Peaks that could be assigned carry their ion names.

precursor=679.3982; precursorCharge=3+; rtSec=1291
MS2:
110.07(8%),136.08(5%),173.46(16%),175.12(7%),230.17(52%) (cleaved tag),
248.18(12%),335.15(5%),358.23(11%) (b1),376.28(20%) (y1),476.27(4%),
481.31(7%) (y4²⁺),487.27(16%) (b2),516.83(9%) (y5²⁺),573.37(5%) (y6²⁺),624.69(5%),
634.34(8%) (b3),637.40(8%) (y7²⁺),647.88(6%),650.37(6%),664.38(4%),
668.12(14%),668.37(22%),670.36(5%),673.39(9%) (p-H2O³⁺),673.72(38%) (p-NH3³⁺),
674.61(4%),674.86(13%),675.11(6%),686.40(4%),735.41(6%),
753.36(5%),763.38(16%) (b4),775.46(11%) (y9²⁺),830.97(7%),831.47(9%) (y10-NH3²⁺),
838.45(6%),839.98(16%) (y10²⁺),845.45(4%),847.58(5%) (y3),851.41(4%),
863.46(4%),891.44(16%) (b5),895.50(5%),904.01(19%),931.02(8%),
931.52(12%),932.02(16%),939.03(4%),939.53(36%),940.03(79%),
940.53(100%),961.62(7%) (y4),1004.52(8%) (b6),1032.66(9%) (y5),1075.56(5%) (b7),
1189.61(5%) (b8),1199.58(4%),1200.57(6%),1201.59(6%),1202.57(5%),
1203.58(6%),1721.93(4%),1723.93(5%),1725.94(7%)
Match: [TMT6plex]-QEFEQLANNK[TMT6plex]K[TMT6plex] [0.99]
Modifications: a TMT 6/10/11-plex tag on the N-terminus, a TMT 6/10/11-plex tag on K10 and a TMT 6/10/11-plex tag on K11
Molecular formula: C82[13C]12H153N20[15N]3O26
Monoisotopic mass: 2035.1671 Da
Error: +2.8 ppm
Cleavages seen: 9 of 10
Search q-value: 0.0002
Taxon: Homo sapiens
Observed mass: 2035.173 Da
Order not shown by the fragments: N9-K10

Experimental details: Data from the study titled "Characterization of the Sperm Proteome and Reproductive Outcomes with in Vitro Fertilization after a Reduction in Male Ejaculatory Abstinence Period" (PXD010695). The sample is from Homo sapiens. Sample details: material: sperm from semen; clinical group: normal. Digest: trypsin. Acquired on Orbitrap Fusion with HCD.